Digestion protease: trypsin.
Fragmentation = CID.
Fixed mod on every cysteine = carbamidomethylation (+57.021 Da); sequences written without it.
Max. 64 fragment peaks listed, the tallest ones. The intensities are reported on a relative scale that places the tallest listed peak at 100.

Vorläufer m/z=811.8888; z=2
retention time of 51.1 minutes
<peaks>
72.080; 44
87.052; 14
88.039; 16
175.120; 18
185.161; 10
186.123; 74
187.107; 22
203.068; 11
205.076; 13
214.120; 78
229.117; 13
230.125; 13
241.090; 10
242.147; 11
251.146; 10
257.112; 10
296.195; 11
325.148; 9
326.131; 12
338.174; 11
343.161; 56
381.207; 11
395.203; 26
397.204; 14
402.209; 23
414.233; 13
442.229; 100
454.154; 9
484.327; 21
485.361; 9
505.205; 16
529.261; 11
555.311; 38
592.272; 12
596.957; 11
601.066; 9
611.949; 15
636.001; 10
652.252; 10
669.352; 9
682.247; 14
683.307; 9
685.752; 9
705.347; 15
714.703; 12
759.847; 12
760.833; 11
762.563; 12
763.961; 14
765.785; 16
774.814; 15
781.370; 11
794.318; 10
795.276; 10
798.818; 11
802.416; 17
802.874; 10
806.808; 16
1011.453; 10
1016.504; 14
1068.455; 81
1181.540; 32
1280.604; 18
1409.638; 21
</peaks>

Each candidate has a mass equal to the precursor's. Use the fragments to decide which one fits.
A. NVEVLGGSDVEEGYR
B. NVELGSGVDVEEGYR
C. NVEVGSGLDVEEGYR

NVEVLGGSDVEEGYR, labeled A. Ion matches (b and y): 12 for A, 6 for B and 8 for C.

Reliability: secure, 99%
Peak labels:
  72.080 Imm-V
  88.039 Imm-D
  175.120 y1
  186.123 a2
  214.120 b2
  229.117 internal-VE
  325.148 b3-18
  326.131 b3-17
  343.161 b3
  395.203 y3
  414.233 a4
  442.229 b4
  555.311 b5
  669.352 b7
  802.874 parent-18^2
  1011.453 y9
  1068.455 y10
  1181.540 y11
  1280.604 y12
  1409.638 y13